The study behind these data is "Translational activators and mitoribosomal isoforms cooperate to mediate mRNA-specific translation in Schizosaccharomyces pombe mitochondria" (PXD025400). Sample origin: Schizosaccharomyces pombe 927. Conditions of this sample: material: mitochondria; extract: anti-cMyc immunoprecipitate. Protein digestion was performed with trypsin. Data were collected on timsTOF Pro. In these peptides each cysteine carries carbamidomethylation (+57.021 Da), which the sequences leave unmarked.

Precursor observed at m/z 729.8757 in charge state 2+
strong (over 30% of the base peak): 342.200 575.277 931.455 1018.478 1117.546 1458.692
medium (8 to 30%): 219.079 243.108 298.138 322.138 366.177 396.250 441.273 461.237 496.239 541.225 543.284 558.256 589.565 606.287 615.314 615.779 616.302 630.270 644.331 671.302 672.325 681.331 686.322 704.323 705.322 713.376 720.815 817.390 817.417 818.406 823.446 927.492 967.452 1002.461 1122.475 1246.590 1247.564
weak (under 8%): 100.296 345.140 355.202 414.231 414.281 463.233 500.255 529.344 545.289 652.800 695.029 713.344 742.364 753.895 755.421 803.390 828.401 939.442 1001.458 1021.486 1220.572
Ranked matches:
1) VLEVSNLENQDAK, probability 0.99
Modified residues: none
Intensity explained: 44%
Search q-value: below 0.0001
Source protein: Uncharacterized Nudix hydrolase P35G2.12 (SPBP35G2.12, Q9P791)
Location: 9-21
Taxon: Schizosaccharomyces pombe
Observed mass: 1457.737 Da
Fragment assignments:
| m/z | ion |
|---|---|
| 461.237 | y4 |
| 575.277 | y5 |
| 704.323 | y6 |
| 817.417 | y7 |
| 931.455 | y8 |
| 1018.478 | y9 |
| 1117.546 | y10 |
| 1246.590 | y11 |
| 342.200 | b3 |
| 441.273 | b4 |
| 755.421 | b7 |
| 558.256 | y5-17 |
| 686.322 | y6-18 |
| 1001.458 | y9-17 |
| 243.108 | int(NQ) |
| 414.231 | int(VSNL) |